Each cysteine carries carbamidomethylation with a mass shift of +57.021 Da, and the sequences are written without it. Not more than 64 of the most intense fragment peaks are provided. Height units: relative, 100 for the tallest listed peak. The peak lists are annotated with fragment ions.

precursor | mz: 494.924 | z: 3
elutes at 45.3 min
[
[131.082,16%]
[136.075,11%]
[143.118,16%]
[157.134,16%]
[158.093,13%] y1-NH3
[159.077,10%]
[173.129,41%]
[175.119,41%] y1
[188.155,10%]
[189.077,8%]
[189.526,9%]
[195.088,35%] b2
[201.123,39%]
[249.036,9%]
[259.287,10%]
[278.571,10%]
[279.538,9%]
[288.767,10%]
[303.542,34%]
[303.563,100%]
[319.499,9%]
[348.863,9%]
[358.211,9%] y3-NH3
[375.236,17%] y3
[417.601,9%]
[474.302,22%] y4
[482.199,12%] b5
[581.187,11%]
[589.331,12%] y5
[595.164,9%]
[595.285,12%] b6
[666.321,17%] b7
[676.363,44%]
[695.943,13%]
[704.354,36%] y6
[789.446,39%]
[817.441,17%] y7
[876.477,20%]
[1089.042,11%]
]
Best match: GHTGEIALDDVSLR [firm]
Mods: none | Molecular formula: C62H103N19O23 | Monoisotopic mass: 1481.7474 Da | Cleavages seen: 9 of 13 | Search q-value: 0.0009 | Organism: Equus caballus | Residues whose order the peaks leave open: G1-H2, T3-E5, S12-L13

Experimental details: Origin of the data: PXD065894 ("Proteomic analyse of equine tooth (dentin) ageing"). organism=Equus caballus. Conditions of this sample: material: dentin. Protease: trypsin. Acquisition instrument: Q Exactive HF.